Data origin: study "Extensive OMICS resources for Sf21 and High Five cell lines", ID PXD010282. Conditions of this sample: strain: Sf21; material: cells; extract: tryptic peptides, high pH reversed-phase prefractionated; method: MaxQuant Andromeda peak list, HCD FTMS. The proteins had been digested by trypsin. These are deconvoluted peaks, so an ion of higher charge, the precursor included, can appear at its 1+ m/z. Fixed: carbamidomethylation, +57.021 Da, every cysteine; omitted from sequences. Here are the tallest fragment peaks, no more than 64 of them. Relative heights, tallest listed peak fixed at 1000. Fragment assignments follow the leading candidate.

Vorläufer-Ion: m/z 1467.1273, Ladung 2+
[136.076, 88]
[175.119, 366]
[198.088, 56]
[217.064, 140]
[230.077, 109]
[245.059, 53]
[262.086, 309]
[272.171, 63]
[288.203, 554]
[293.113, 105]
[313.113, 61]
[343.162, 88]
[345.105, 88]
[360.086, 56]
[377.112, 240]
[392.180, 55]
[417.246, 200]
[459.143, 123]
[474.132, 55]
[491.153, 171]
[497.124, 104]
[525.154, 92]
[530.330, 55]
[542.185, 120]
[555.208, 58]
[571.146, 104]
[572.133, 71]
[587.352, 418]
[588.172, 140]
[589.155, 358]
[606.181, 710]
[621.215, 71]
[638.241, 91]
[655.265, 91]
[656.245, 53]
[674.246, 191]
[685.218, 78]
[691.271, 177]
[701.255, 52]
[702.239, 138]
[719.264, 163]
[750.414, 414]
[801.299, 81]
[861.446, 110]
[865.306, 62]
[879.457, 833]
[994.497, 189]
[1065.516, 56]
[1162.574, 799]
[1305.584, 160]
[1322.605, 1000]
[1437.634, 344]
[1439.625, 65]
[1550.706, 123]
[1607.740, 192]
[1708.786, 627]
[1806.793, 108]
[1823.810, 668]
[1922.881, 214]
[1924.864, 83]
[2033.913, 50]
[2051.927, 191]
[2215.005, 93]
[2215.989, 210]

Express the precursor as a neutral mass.
Evaluating 2 × (m/z − 1.00728) gives 2932.240 Da.

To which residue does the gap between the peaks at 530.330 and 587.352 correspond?
The two peaks differ by 57.022; this matches glycine (G), residue mass 57.021.

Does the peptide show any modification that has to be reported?
Yes, this peptide carries oxidation on M1.

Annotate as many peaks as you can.
175.119: y1, 288.203: y2, 417.246: y3, 530.330: y4, 587.352: y5, 750.414: y6, 879.457: y7, 1065.516: y9, 1162.574: y10, 1322.605: y11, 1437.634: y12, 1550.706: y13, 1607.740: y14, 1708.786: y15, 1823.810: y16, 1922.881: y17, 2051.927: y18, 2215.005: y19, 262.086: b2, 377.112: b3, 491.153: b4, 606.181: b5, 719.264: b6, 861.446: y7-H2O, 1305.584: y11-NH3, 1806.793: y16-NH3, 2033.913: y18-H2O, 198.088: b2-CH4SO, 245.059: b2-NH3, 313.113: b3-CH4SO, 360.086: b3-NH3, 474.132: b4-NH3, 542.185: b5-CH4SO, 588.172: b5-H2O, 589.155: b5-NH3, 655.265: b6-CH4SO, 701.255: b6-H2O, 702.239: b6-NH3, 865.306: b7-NH3, 691.271: a6, 230.077: internal-ND, 293.113: internal-YE, 343.162: internal-NDI, 345.105: internal-DND, 392.180: internal-DIY, 136.076: Imm-Y

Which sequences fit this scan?
M(+15.99)NDNDIYEVDTGLDCPADEYGLELR
Conf.: secure, 99%

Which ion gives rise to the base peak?
The peak at m/z 1322.605 belongs to y11, i.e. the last 11 residues (CPADEYGLELR), charge 1+.

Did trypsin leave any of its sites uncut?
No missed cleavages.